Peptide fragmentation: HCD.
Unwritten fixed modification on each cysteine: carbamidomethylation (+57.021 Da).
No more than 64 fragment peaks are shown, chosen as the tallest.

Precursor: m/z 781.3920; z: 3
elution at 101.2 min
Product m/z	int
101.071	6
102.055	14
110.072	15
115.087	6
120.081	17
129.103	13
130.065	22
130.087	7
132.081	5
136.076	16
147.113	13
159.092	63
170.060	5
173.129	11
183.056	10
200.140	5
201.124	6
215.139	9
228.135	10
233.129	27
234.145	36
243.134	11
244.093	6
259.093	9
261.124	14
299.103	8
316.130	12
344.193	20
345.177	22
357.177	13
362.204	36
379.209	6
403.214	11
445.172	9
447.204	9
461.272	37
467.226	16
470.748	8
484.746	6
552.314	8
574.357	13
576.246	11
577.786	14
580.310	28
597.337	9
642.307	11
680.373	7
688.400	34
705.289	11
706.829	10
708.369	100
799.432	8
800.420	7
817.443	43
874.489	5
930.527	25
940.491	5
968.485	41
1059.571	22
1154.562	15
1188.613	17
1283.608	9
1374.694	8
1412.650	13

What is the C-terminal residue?
It is lysine (K).

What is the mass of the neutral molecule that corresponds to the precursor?
Taking the proton mass 1.00728 off the m/z and then multiplying by 3 gives 2341.154 Da.

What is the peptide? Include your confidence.
SLEHLQPYWEELENLVQSK
ID confidence: very high

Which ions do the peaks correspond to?
708.369  b6
159.092  imm(W)
817.443  y7
968.485  b8
461.272  y4
234.145  y2
362.204  y3
688.400  y6
580.310  b5
233.129  int(PY-CO)
930.527  y8
1059.571  y9
345.177  y3-NH3
344.193  y3-H2O
1188.613  y10
467.226  b4
136.076  imm(Y)
110.072  imm(H)
1154.562  b9
577.786  b9(2+)
102.055  imm(E)
261.124  int(PY)
574.357  y5
147.113  y1
129.103  y1-H2O
1412.650  b11
357.177  int(LEN)
316.130  int(WE)
403.214  b7(2+)
642.307  b10(2+)
705.289  int(PYWEE)
576.246  int(PYWE)
173.129  a2
243.134  int(LE)
706.829  b11(2+)
228.135  int(NL)
259.093  int(EE)
215.139  int(LE-CO)
447.204  int(PYW)
1283.608  b10
445.172  int(WEE)
552.314  a5
1374.694  y11
799.432  y7-H2O
680.373  a6
800.420  y7-NH3
130.087  y1-NH3
201.124  b2
379.209  int(HLQ)
244.093  int(EN)
484.746  b8(2+)
101.071  imm(Q)
940.491  a8
200.140  int(NL-CO)

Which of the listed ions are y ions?
y1, y2, y3, y4, y5, y6, y7, y8, y9, y10 and y11.

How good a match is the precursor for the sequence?
A theoretical m/z of 781.3936 puts the error at -2.1 ppm.

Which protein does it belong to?
Glutamate--cysteine ligase regulatory subunit (GCLM, P48507), residues 139 to 157.

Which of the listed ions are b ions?
b2, b4, b5, b6, b7, b8, b9, b10 and b11.